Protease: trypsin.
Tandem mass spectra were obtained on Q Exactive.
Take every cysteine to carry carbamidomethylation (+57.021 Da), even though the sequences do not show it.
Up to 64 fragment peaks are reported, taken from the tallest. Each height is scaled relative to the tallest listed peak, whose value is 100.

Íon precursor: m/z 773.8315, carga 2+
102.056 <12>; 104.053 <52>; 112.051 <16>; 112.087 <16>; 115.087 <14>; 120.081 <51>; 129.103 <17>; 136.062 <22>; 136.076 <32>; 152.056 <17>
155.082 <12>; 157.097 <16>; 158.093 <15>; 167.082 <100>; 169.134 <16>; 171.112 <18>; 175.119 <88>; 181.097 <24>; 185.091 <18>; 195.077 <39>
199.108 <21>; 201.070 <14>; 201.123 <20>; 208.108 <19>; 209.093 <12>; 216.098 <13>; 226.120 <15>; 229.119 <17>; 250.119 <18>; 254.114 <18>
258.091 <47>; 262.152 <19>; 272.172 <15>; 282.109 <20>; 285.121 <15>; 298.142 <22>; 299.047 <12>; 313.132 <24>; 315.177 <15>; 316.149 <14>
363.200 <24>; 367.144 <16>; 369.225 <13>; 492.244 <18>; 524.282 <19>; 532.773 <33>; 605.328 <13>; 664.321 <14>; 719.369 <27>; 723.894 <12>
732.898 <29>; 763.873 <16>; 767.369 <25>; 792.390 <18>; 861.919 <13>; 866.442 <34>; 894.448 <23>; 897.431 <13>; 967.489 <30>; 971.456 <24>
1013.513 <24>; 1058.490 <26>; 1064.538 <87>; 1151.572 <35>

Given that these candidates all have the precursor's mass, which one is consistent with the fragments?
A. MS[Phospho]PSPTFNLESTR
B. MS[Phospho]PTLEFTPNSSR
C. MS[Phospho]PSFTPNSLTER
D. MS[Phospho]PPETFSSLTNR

Answer: A, MS[Phospho]PSPTFNLESTR. b and y ions matched to peaks: 11 for A, 4 for B, 7 for C and 3 for D.

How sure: near certain, 99%
Assignments: E immonium (102.056); M immonium (104.053); R-NH3 immonium (112.087); F immonium (120.081); y1-NH3 (158.093); y1 (175.119); b2-H3PO4 (201.070); b2 (299.047); y3 (363.200); y4 (492.244); y9²⁺ (532.773); y5 (605.328); y6 (719.369); y7 (866.442); y8 (967.489); y9 (1064.538); y10 (1151.572)